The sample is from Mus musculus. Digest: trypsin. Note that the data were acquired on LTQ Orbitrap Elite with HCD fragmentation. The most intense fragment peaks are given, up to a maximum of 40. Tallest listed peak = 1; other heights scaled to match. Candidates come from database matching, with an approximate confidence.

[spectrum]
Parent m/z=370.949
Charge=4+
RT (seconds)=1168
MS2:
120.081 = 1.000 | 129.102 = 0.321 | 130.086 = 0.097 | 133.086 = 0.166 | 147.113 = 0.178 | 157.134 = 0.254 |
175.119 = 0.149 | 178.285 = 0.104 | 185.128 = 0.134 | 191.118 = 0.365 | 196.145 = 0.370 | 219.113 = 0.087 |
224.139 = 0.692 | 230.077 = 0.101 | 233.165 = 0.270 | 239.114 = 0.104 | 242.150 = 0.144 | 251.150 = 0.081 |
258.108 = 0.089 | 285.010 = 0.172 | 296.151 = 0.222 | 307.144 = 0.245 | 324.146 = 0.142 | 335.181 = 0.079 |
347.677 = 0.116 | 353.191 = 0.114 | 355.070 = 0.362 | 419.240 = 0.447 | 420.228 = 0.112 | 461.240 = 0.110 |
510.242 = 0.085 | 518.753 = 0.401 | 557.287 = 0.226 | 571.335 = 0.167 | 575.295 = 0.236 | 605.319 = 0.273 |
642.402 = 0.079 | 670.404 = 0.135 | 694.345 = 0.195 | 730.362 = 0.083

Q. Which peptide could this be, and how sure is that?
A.
* LAFIDNLHHLC[+57.0215]K, probability 0.99

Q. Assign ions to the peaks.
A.
147.113	y1
307.144	y2
420.228	y3
557.287	y4
694.345	y5
347.677	y5 2+
461.240	y7 2+
518.753	y8 2+
575.295	y9 2+
185.128	b2
129.102	y1-H2O
130.086	y1-NH3
510.242	y8-NH3 2+
157.134	a2
120.081	F immonium

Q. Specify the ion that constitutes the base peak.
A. Assignment for m/z 120.081: F immonium, i.e. the immonium ion of phenylalanine.

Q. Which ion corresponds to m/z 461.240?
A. m/z 461.240 corresponds to y7 2+, i.e. the last 7 residues (NLHHLCK), charge 2+.